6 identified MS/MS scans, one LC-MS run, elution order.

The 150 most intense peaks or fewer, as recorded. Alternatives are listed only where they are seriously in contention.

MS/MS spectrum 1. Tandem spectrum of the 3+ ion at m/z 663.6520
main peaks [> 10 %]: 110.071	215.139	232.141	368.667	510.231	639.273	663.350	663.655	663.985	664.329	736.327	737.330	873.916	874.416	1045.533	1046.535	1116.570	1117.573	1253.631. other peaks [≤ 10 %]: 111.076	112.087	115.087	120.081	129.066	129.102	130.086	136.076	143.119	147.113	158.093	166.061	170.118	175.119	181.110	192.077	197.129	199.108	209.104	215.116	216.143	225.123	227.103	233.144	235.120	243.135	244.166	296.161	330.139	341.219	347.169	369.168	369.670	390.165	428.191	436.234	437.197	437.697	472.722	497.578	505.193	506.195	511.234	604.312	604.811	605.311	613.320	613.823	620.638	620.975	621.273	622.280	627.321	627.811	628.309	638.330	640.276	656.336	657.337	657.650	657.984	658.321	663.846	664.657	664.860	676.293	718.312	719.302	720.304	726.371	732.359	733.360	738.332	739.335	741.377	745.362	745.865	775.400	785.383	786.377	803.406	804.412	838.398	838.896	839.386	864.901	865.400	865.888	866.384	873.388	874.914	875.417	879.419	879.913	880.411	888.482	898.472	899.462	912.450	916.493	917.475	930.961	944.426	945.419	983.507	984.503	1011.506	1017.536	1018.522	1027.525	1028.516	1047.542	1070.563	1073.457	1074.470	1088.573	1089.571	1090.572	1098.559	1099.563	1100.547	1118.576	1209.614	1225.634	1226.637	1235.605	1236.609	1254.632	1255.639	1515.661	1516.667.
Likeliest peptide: EIAADRFIEAHPEYDGR
Reliability: 0.99
Next best: none
Mass error: -2.3 ppm
Intensity explained: 85%
Order taken from the database: A4-D5
Marked peaks: 110.071 imm H, 111.076 imm H 13C, 112.087 imm R-NH3, 120.081 imm F, 136.076 imm Y, 158.093 y1-NH3, 175.119 y1, 181.110 internal AH-CO, 199.108 internal PE-CO, 209.104 internal AH, 215.116 y2-NH3, 215.139 a2, 216.143 a2 13C, 225.123 b2-H2O, 227.103 internal PE, 232.141 y2, 233.144 y2 13C, 235.120 internal HP, 243.135 b2, 296.161 b3-H2O, 330.139 y3-NH3, 347.169 y3, 368.667 y6^2, 369.168 y6^2 13C, 369.670 y6^2 13C2, 390.165 internal PEY, 428.191 y7-H2O^2, 437.197 y7^2, 437.697 y7^2 13C, 505.193 internal PEYD, 506.195 internal PEYD 13C, 510.231 y4, 511.234 y4 13C, 620.638 y16^3, 620.975 y16^3 13C, 627.321 b11^2, 638.330 b6-H2O, 639.273 y5, 640.276 y5 13C, 656.336 b6, 657.337 b6 13C, 657.650 parent-H2O^3, 657.984 parent-H2O^3 13C, 658.321 parent-H2O^3 13C2, 663.655 parent^3, 663.985 parent^3 13C, 718.312 y6-H2O, 719.302 y6-NH3, 720.304 y6-NH3 13C, 736.327 y6, 737.330 y6 13C, 738.332 y6 13C2, 739.335 y6 13C3, 745.362 y12^2, 745.865 y12^2 13C, 803.406 b7, 804.412 b7 13C, 838.398 y14^2, 838.896 y14^2 13C, 865.400 y15-NH3^2, 873.388 y7, 873.916 y15^2, 874.416 y15^2 13C, 874.914 y15^2 13C2, 875.417 y15^2 13C3, 879.419 b15^2, 879.913 b15^2 13C, 880.411 b15^2 13C2, 898.472 b8-H2O, 899.462 b8-NH3, 916.493 b8, 944.426 y8, 1017.536 a9, 1027.525 b9-H2O, 1028.516 b9-NH3, 1045.533 b9, 1046.535 b9 13C, 1047.542 b9 13C2, 1088.573 a10, 1089.571 a10 13C, 1090.572 a10 13C2, 1098.559 b10-H2O, 1099.563 b10-H2O 13C, 1116.570 b10, 1117.573 b10 13C, 1118.576 b10 13C2, 1225.634 a11, 1226.637 a11 13C, 1253.631 b11, 1254.632 b11 13C, 1255.639 b11 13C2

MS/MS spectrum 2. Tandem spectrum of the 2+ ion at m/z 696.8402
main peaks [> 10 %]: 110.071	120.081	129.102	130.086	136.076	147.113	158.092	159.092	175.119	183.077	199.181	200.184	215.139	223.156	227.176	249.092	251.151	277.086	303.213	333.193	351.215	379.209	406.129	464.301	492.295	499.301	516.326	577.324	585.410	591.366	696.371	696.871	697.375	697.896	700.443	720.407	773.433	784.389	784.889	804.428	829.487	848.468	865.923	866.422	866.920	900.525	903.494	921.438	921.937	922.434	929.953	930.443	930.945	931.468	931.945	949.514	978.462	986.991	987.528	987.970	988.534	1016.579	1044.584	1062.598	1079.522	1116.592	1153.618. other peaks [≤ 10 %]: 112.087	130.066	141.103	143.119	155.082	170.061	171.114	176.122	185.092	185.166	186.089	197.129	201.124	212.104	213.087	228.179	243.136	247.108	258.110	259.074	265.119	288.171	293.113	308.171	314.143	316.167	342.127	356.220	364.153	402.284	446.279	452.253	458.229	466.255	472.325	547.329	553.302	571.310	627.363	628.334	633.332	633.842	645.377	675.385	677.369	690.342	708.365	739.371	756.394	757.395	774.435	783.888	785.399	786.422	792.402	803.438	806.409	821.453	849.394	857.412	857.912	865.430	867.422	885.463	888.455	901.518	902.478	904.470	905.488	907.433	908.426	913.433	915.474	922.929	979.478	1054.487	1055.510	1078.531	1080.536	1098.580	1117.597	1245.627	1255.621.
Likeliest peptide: M[Oxidation]EESAEDIALLR
Reliability: 0.90
Next best: none
Mass error: +4.0 ppm
Intensity explained: 11%
Order taken from the database: A9-L11
Marked peaks: 112.087 imm R-NH3, 158.092 y1-NH3, 175.119 y1, 176.122 y1 13C, 213.087 b2-CH4SO, 249.092 a2, 259.074 b2-H2O, 277.086 b2, 406.129 b3, 472.325 y4, 585.410 y5, 700.443 y6, 829.487 y7, 900.525 y8, 1098.580 y10-H2O, 1116.592 y10, 1117.597 y10 13C, 1245.627 y11

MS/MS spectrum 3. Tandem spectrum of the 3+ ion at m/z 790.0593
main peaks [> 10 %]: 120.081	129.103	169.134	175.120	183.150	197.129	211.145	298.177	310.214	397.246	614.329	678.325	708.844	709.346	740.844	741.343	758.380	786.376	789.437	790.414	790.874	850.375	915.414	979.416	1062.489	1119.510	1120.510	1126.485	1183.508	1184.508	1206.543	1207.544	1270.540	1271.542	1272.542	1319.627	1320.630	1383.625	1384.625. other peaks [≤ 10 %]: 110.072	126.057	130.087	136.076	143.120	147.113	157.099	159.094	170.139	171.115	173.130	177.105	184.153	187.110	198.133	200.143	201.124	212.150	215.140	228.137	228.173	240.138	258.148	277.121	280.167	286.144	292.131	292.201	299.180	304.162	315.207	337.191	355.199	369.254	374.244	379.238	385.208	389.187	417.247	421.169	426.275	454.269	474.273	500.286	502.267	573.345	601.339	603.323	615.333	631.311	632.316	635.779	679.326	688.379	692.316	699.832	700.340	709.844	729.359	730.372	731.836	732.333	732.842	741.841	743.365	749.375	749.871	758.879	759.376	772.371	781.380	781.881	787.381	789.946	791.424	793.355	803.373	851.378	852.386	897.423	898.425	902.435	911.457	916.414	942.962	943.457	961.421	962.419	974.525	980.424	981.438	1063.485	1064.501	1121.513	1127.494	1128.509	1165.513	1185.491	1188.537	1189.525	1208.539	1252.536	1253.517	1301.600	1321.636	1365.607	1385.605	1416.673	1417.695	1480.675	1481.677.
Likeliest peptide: VGLDVAEAQHLM[Oxidation]DGLDWQGAVK
Reliability: 0.90
Next best: none
Mass error: +1.3 ppm
Intensity explained: 5%
Order taken from the database: V1-G2, A6-Q9, H10-D16, W17-Q18, G19-V21
Marked peaks: 110.072 imm H, 129.103 a2, 130.087 y1-NH3, 147.113 y1, 157.099 b2, 159.094 imm W, 228.173 y2-H2O, 374.244 y4, 385.208 b4, 688.379 y6, 700.340 y19^3, 743.365 y13^2, 786.376 y7-NH3, 787.381 y7-NH3 13C, 942.962 y17^2, 943.457 y17^2 13C

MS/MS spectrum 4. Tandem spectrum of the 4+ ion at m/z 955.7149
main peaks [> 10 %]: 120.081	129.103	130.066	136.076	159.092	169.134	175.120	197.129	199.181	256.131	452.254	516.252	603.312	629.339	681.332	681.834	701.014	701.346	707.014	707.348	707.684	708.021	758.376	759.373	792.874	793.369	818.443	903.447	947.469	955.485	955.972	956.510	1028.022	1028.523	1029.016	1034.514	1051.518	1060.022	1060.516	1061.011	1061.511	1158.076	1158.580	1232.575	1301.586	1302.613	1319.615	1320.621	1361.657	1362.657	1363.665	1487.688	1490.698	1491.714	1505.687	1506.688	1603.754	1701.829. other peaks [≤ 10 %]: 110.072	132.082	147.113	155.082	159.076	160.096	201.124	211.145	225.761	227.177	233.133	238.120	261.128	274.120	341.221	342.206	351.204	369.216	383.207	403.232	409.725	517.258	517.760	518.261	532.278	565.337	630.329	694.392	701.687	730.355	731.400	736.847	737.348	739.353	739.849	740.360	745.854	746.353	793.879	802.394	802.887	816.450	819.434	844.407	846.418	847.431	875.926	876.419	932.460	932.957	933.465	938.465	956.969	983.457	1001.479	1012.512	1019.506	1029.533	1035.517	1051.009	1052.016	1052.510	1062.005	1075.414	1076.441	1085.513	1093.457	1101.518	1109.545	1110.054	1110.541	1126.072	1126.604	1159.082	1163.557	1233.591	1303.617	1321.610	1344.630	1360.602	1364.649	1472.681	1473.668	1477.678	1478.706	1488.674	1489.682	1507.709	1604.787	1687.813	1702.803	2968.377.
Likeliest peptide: LIDYGFHGPTMSWPVPGTLM[Oxidation]IEPTESESKAELDR
Reliability: 0.99
Next best: none
Mass error: +3.5 ppm
Intensity explained: 75%
Order taken from the database: Y4-H7, P9-T10, P16-T18, P23-T24, L32-D33
Marked peaks: 110.072 imm H, 120.081 imm F, 136.076 imm Y, 155.082 internal GP, 159.076 internal GT, 159.092 imm W, 160.096 imm W 13C, 169.134 internal PV-CO, 175.120 y1, 197.129 internal PV, 199.181 a2, 227.177 b2, 233.133 internal LM[Oxidation]-CO, 238.120 internal GPT-H2O, 256.131 internal GPT, 261.128 internal LM[Oxidation], 274.120 internal SW, 342.206 b3, 351.204 internal PVPG, 369.216 internal PGTL, 383.207 internal WPV, 403.232 y3, 409.725 y7^2, 452.254 internal PVPGT, 516.252 internal PGTLM[Oxidation], 517.258 internal PGTLM[Oxidation] 13C, 517.760 y9^2, 518.261 y9^2 13C, 532.278 y4, 565.337 internal PVPGTL, 603.312 y5, 629.339 internal PGTLM[Oxidation]I, 681.332 y12^2, 681.834 y12^2 13C, 707.014 y19^3, 707.348 y19^3 13C, 707.684 y19^3 13C2, 708.021 y19^3 13C3, 731.400 y6, 736.847 y13-H2O^2, 737.348 y13-NH3^2, 745.854 y13^2, 746.353 y13^2 13C, 792.874 b14-H2O^2, 793.369 b14-H2O^2 13C, 802.394 y14^2, 818.443 y7, 846.418 b7, 875.926 y15^2, 903.447 b8, 932.460 y16^2, 932.957 y16^2 13C, 933.465 y16^2 13C2, 947.469 y8, 1028.022 y19-CH4SO^2, 1028.523 y19-CH4SO^2 13C, 1029.016 y19-CH4SO^2 13C2, 1034.514 y9, 1035.517 y9 13C, 1051.009 y19-H2O^2, 1051.518 y19-NH3^2, 1052.016 y19-NH3^2 13C, 1052.510 y19-NH3^2 13C2, 1060.022 y19^2, 1060.516 y19^2 13C, 1061.011 y19^2 13C2, 1061.511 y19^2 13C3, 1101.518 b10, 1109.545 y20^2, 1110.054 y20^2 13C, 1126.072 y21-CH4SO^2, 1158.076 y21^2, 1158.580 y21^2 13C, 1159.082 y21^2 13C2, 1163.557 y10, 1232.575 b11, 1301.586 b12-H2O, 1319.615 b12, 1320.621 b12 13C, 1344.630 y12-NH3, 1361.657 y12, 1362.657 y12 13C, 1363.665 y12 13C2, 1472.681 y13-H2O, 1473.668 y13-NH3, 1478.706 y27-H2O^2, 1487.688 y27^2, 1490.698 y13, 1491.714 y13 13C, 1505.687 b13, 1506.688 b13 13C, 1603.754 y14, 1701.829 b15

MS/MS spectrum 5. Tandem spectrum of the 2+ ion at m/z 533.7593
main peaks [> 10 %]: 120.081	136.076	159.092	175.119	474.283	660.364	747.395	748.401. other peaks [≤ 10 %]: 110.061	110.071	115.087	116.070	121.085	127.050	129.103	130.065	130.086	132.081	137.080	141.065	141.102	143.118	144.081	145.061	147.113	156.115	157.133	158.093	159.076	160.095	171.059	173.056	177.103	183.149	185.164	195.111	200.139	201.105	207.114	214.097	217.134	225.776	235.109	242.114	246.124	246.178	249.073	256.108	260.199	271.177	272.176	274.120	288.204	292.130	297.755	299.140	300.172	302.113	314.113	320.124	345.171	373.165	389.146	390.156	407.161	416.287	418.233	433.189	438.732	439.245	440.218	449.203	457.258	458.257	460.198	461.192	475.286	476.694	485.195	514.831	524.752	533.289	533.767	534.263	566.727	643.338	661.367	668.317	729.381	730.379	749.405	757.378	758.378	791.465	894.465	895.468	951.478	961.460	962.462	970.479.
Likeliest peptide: DGFSWWIR
Reliability: 0.99
Next best: none
Mass error: +0.8 ppm
Intensity explained: 77%
Order taken from the database: none
Marked peaks: 120.081 imm F, 121.085 imm F 13C, 145.061 a2, 158.093 y1-NH3, 159.092 imm W, 160.095 imm W 13C, 173.056 b2, 175.119 y1, 207.114 internal FS-CO, 235.109 internal FS, 246.124 internal SW-CO, 256.108 internal SW-H2O, 271.177 y2-NH3, 272.176 internal WI-CO, 274.120 internal SW, 288.204 y2, 292.130 a3, 300.172 internal WI, 302.113 b3-H2O, 320.124 b3, 345.171 internal WW-CO, 373.165 internal WW, 389.146 b4-H2O, 407.161 b4, 438.732 y6-H2O^2, 457.258 y3-NH3, 458.257 y3-NH3 13C, 460.198 internal SWW, 474.283 y3, 475.286 y3 13C, 524.752 parent-H2O^2, 643.338 y4-NH3, 660.364 y4, 661.367 y4 13C, 729.381 y5-H2O, 730.379 y5-H2O 13C, 747.395 y5, 748.401 y5 13C, 749.405 y5 13C2, 894.465 y6, 895.468 y6 13C, 951.478 y7

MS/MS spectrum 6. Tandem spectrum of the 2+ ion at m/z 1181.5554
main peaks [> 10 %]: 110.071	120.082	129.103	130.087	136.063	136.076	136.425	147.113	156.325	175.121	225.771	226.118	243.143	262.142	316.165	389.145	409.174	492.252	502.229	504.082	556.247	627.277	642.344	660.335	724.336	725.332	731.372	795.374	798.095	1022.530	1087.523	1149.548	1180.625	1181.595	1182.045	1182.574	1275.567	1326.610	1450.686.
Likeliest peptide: [Gln->pyro-Glu]-QYNLDNKLDGFYIAPAFM[Oxidation]DK
Reliability: 0.99
Next best: none
Mass error: -1.1 ppm
Intensity explained: 61%
Order taken from the database: Q1-N3, D5-D9, G10-I13
Marked peaks: 120.082 imm F, 129.103 y1-H2O, 130.087 y1-NH3, 136.076 imm Y, 147.113 y1, 262.142 y2, 316.165 internal PAF, 389.145 b3, 409.174 y3, 502.229 b4, 556.247 y4, 627.277 y5, 660.335 y6-CH4SO, 724.336 y6, 725.332 y6 13C, 731.372 y7-CH4SO, 795.374 y7, 1087.523 b9

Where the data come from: The digest was prepared with trypsin. Ions fragmented via HCD.